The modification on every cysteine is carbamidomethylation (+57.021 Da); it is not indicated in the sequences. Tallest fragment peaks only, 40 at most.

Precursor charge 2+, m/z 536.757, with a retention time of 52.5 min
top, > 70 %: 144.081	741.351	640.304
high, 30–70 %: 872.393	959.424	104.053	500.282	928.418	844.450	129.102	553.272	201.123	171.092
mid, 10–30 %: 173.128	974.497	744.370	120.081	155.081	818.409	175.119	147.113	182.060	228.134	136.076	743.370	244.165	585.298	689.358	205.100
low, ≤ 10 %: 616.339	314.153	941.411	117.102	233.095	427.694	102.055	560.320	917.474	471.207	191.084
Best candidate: LSMTSGFSSR
Conf.: 0.99
Next best: none close
Calculated monoisotopic mass: 1071.5019 Da
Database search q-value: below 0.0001
Fragment matches: 175.119 is y1; 553.272 is y5; 640.304 is y6; 741.351 is y7; 872.393 is y8; 959.424 is y9; 201.123 is b2; 427.694 is y8-H2O 2+; 941.411 is y9-H2O; 471.207 is y9-H2O 2+; 314.153 is b3-H2O; 173.128 is a2; 205.100 is int(MT-CO); 233.095 is int(MT); 104.053 is imm(M); 120.081 is imm(F)

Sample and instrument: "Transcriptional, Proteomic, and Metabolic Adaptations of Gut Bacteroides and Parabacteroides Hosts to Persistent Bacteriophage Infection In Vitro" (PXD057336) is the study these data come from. Digestion enzyme: trypsin. The measurements used Orbitrap Exploris 480 as the mass spectrometer and HCD for fragmentation.